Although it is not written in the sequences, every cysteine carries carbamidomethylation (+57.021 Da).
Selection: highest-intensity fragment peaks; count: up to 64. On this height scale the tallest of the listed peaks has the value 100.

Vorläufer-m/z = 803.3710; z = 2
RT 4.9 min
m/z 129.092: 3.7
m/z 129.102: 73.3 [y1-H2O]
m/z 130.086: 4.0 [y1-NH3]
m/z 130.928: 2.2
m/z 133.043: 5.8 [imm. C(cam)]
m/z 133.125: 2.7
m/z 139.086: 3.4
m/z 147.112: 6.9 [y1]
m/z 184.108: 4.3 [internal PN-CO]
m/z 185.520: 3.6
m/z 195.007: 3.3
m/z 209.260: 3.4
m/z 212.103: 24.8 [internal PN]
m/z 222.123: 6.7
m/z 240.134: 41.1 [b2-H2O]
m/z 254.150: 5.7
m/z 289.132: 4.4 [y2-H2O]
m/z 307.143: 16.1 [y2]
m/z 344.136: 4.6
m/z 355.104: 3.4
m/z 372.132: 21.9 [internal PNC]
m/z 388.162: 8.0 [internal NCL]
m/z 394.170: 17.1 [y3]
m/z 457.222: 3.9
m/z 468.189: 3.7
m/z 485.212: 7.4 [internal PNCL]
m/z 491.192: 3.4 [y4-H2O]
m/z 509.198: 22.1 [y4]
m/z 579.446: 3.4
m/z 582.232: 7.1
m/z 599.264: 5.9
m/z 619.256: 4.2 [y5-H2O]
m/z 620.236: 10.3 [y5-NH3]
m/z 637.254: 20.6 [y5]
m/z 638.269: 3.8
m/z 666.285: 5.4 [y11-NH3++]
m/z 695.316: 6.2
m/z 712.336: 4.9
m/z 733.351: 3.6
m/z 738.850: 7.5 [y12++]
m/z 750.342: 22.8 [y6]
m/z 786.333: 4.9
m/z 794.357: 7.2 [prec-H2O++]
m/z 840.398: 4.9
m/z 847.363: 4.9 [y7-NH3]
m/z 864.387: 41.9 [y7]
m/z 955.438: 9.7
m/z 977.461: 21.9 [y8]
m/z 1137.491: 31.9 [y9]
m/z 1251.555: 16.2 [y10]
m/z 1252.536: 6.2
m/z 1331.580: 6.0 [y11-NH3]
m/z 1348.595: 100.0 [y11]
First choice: EKPNCLNLQDSCK, very high, 99%
Formula: C64H108N20O24S2
Calculated mass: 1604.7287 Da
Mass error: -0.8 ppm
Share of listed intensity explained: 83%
Bond coverage: 12 of 12
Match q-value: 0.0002
Residues whose order the peaks leave open: none

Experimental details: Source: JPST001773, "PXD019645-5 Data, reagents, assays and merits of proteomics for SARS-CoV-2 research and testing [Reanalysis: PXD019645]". The digesting enzyme was trypsin. Spectra from Orbitrap Fusion Lumos.